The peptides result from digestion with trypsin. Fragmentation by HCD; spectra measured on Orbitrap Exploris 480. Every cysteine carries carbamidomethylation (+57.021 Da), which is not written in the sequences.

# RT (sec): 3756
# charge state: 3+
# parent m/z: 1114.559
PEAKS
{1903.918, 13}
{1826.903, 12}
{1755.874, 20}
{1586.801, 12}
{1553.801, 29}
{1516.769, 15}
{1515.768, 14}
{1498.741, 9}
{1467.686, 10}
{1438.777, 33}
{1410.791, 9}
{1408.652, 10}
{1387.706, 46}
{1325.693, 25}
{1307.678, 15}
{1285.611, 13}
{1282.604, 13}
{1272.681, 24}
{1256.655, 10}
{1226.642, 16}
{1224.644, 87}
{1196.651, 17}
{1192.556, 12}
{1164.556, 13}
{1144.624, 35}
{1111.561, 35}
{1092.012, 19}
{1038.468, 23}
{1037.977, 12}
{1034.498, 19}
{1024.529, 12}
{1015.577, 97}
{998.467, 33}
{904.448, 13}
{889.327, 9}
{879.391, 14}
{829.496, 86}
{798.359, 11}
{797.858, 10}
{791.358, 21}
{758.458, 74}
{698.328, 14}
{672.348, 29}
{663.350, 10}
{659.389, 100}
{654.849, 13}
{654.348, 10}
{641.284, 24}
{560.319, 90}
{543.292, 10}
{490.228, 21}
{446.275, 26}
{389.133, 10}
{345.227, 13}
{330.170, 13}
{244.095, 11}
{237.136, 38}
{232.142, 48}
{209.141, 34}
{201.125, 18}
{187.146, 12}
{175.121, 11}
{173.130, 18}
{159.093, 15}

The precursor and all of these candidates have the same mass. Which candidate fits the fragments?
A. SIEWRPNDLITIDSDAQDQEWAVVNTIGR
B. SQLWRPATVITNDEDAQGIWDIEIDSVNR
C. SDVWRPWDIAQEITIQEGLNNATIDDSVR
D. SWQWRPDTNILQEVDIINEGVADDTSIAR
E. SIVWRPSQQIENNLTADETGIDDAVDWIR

Answer: A
Matched b and y ions by option: 26 for A, 1 for B, 2 for C, 2 for D and 3 for E.

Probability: 90%
Peak identities: 159.093 -> immonium W, 173.130 -> a2, 175.121 -> y1, 201.125 -> b2, 232.142 -> y2, 244.095 -> internal QD, 330.170 -> b3, 345.227 -> y3, 389.133 -> internal DSDA, 446.275 -> y4, 543.292 -> y5-NH3, 560.319 -> y5, 654.348 -> internal PNDLIT, 659.389 -> y6, 663.350 -> b11²⁺, 672.348 -> b5, 758.458 -> y7, 829.496 -> y8, 998.467 -> b8, 1015.577 -> y9, 1111.561 -> b9, 1144.624 -> y10, 1196.651 -> a10, 1224.644 -> b10, 1272.681 -> y11, 1307.678 -> b11-H2O, 1325.693 -> b11, 1387.706 -> y12, 1410.791 -> a12, 1438.777 -> b12, 1498.741 -> y13-NH3, 1515.768 -> y13, 1516.769 -> y13+i, 1553.801 -> b13, 1586.801 -> y14, 1755.874 -> b15, 1826.903 -> b16